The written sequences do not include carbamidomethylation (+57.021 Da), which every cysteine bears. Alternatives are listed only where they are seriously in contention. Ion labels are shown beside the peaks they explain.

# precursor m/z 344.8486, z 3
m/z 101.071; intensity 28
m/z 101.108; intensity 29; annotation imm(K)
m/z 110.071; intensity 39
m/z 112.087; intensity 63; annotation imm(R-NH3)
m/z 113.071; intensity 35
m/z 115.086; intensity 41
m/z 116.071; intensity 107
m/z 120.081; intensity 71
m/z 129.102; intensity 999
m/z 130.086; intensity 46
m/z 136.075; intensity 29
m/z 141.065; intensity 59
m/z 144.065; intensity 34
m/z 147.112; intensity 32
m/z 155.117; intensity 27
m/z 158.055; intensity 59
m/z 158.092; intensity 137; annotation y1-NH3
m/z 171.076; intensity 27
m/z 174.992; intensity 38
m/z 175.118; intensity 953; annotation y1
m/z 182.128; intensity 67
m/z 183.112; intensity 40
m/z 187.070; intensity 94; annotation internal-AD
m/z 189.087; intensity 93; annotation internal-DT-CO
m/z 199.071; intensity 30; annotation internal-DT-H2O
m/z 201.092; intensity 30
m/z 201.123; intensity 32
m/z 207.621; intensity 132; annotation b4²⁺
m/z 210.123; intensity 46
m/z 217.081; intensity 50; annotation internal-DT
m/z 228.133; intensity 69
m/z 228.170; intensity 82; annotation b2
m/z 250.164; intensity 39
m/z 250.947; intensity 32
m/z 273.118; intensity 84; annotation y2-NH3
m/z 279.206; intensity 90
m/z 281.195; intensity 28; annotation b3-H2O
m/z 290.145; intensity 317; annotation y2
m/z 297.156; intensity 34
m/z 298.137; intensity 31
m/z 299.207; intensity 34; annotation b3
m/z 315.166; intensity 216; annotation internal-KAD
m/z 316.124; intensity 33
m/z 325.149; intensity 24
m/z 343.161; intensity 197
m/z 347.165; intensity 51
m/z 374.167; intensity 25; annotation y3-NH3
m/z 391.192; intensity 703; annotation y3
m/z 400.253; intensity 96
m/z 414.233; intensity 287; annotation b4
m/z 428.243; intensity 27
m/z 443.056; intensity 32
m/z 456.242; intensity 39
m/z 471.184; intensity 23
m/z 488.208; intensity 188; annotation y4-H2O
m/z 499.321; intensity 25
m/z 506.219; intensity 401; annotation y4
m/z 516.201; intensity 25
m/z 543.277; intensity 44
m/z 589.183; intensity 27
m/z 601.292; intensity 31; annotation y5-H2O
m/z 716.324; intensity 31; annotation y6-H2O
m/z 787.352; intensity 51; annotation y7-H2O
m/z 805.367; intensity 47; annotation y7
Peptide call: VKADIDTDR
Reliability: 99%
Molecular formula: C42H73N13O17
Calculated monoisotopic mass: 1031.5247 Da
Precursor error: -0.7 ppm
Share of listed intensity explained: 59%
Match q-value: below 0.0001
Observed mass: 1031.524 Da
Residues whose order the peaks leave open: V1-K2

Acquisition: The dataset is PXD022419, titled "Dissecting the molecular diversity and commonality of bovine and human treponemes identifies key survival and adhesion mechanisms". Sample conditions: material: cell pellet. The enzyme used for digestion was trypsin. These spectra were measured on Q Exactive.